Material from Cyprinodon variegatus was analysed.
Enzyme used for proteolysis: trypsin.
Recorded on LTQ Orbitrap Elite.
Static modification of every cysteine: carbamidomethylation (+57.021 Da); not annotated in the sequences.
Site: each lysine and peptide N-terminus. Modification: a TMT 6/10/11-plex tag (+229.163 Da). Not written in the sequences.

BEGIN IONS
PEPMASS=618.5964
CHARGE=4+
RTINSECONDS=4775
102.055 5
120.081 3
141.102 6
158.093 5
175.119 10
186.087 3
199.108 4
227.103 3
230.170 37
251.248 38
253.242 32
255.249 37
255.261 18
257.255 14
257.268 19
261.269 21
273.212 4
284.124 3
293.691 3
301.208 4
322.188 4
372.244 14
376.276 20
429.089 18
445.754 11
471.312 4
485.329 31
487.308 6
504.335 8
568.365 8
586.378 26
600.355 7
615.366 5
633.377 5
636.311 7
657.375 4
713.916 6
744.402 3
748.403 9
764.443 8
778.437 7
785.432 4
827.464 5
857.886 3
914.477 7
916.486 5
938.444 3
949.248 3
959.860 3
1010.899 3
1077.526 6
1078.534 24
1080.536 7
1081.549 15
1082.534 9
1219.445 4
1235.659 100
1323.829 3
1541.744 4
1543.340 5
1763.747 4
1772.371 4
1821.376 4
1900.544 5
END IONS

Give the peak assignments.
{"Imm-E": 102.06, "whole tag": 230.17, "a1": 273.21, "int. PAD": 284.12, "b1": 301.21, "b2": 372.24, "y1": 376.28, "b3": 485.33, "y2-NH3": 487.31, "y2": 504.34, "b4-H2O": 568.37, "b4": 586.38, "y3-H2O": 615.37, "y3": 633.38, "b9 2+": 713.92, "y4": 748.40, "b10 2+": 778.44, "y6": 916.49}

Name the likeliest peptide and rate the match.
  AALTPEQKEEPADEQK 99%